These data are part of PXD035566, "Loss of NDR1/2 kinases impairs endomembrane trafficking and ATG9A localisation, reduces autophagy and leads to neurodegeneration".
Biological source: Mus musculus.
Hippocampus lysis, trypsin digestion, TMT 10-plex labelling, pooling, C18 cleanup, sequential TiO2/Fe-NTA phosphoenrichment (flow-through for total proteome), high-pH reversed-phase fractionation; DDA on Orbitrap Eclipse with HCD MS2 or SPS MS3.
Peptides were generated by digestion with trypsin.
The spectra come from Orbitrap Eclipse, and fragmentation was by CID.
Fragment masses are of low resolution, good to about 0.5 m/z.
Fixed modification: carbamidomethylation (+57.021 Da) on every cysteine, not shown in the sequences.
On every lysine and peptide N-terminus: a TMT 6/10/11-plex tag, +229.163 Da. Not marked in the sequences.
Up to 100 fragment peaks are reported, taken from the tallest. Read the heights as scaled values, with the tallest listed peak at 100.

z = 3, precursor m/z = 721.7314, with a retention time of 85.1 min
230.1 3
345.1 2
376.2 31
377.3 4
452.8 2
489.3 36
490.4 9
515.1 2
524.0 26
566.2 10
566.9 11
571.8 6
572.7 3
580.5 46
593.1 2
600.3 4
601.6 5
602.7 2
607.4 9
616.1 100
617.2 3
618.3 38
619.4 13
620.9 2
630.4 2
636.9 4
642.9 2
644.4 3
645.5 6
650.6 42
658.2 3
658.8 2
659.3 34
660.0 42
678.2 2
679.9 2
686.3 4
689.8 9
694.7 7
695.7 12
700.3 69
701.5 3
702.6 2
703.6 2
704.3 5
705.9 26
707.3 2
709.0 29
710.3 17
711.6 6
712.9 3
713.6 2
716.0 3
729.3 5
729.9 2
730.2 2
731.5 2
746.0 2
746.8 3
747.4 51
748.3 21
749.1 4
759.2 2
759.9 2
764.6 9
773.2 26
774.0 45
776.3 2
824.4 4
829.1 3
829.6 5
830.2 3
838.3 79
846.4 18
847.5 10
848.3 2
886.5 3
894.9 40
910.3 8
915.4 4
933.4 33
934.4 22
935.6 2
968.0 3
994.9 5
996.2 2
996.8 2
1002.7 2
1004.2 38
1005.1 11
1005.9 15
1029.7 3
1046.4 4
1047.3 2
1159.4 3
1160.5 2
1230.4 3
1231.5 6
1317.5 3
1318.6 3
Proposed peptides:
#1 DRMVNSNLASVEELK, 99%
PTMs: only the fixed ones
Theoretical neutral mass: 2162.1771 Da
Matched intensity: 65%
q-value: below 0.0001
Taxon: Mus musculus
Order taken from the database: R2-N5, S6-N7
Assigned peaks: 345.1 b1, 376.2 y1, 377.3 y1 13C, 489.3 y2, 490.4 y2 13C, 524.0 b7++, 580.5 b8++, 600.3 y3-H2O, 616.1 b9++ or y9++, 618.3 y3, 619.4 y3 13C, 659.3 b10++, 660.0 y10++, 700.3 b11-H2O++ or b11-NH3++, 709.0 b11++, 747.4 y4, 748.3 y4 13C, 764.6 b12-H2O++, 773.2 b12++, 838.3 b13++, 846.4 y5, 847.5 y5 13C, 894.9 b14++, 933.4 y6, 934.4 y6 13C, 1046.4 b7, 1047.3 b7 13C, 1159.4 b8, 1160.5 b8 13C